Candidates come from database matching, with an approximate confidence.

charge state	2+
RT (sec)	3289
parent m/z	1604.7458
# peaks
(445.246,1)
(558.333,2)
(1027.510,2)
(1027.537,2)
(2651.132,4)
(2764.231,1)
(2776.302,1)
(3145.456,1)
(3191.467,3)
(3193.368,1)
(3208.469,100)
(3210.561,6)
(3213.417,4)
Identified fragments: 445.246 [b4], 558.333 [b5], 1027.537 [b9], 2651.132 [y24], 2764.231 [y25], 3208.469 [precursor]
Candidate: M[Oxidation]IALLPDWAPGYYSQGYSYQQAGNNDAAK
Est. probability: 0.60
Measured neutral mass: 3207.477 Da

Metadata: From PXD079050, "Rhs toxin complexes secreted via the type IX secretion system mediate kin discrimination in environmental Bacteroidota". Sample source (organism): Chryseobacterium nematophagum. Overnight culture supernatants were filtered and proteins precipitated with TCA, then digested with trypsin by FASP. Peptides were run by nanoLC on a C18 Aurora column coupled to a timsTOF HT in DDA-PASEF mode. Sample details: material: culture supernatant (secreted proteins); time: overnight culture; extract: TCA precipitation. For digestion, trypsin was used. Run on timsTOF HT.